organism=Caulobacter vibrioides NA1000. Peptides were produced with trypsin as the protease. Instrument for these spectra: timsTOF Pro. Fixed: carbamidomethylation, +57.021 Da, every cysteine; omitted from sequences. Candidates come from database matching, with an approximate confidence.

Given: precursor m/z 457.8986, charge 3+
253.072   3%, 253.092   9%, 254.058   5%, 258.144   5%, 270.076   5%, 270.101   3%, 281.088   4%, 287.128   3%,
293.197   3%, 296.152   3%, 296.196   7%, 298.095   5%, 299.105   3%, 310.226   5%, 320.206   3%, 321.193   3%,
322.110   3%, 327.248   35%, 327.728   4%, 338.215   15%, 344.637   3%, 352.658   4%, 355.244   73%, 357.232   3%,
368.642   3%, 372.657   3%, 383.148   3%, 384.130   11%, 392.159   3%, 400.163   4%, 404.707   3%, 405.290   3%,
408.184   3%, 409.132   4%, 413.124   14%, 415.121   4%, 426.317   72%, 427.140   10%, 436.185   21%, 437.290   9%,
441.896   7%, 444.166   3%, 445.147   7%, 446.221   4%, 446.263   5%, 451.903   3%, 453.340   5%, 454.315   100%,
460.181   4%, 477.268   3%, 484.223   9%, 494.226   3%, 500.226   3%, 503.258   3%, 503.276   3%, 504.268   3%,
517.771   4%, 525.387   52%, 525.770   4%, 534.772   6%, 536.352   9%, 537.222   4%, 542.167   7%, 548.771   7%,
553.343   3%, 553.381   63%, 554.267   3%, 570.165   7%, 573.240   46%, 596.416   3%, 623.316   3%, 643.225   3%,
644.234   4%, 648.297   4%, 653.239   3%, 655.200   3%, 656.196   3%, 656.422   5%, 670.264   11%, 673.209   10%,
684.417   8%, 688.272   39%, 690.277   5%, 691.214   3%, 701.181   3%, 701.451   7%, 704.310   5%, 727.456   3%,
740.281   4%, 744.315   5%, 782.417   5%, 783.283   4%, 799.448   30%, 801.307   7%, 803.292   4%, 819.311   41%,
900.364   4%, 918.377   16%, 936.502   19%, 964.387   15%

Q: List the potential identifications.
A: RVVVVMDHCEK (confident, 99%)

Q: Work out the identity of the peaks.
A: b4 = 454.315, b3 = 355.244, a4 = 426.317, b5 = 553.381, a5 = 525.387, y4 = 573.240, y6 = 819.311, y5 = 688.272, a3 = 327.248, b7 = 799.448, y3 = 436.185, b8 = 936.502, y7 = 918.377, b3-NH3 = 338.215, internal DHC = 413.124, y5-H2O = 670.264, internal MDH = 384.130, internal HCE = 427.140, b5-NH3 = 536.352, b4-NH3 = 437.290, internal DH = 253.092, b6 = 684.417, internal DHCE = 542.167, y6-H2O = 801.307, b9^2 = 548.771, b7-NH3 = 782.417, internal HC = 298.095, a6 = 656.422, y2-H2O = 258.144, y7-H2O = 900.364, internal HC-CO = 270.101, y5^2 = 344.637, precursor-H2O^3 = 451.903, y4^2 = 287.128, y8-H2O^2 = 500.226

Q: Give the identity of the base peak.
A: At m/z 454.315 the ion is b4, which denotes the first 4 residues (RVVV), charge 1+.